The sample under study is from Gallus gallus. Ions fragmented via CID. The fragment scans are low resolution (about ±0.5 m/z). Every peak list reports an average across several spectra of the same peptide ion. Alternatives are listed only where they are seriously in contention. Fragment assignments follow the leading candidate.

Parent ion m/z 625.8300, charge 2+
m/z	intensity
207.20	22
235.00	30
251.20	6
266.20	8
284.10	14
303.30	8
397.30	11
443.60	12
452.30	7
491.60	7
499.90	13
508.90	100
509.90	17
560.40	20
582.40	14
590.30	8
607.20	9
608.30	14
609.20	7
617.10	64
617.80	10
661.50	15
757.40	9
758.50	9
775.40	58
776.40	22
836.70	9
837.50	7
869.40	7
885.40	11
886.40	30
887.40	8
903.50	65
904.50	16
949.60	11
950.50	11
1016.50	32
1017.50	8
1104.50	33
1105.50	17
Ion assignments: 207.20 (a2), 235.00 (b2), 266.20 (y2-H2O), 284.10 (y2), 397.30 (y3), 452.30 (y7^2), 499.90 (y8-H2O^2), 508.90 (y8^2), 560.40 (y4), 582.40 (y9^2), 590.30 (b5), 617.10 (parent-H2O^2), 661.50 (y5), 757.40 (y6-H2O), 775.40 (y6), 776.40 (y6 13C), 885.40 (y7-H2O), 886.40 (y7-NH3), 887.40 (y7-NH3 13C), 903.50 (y7), 904.50 (y7 13C), 949.60 (b8-H2O), 950.50 (b8-NH3), 1016.50 (y8), 1017.50 (y8 13C), 1104.50 (b9), 1105.50 (b9 13C)
ID: SFIQNTYLHK
Conf.: 0.99
Modified residues: none | Formula: C58H87N15O16 | Bonds covered: 9 of 9 | Protein's organism: Gallus gallus | Order not shown by the fragments: none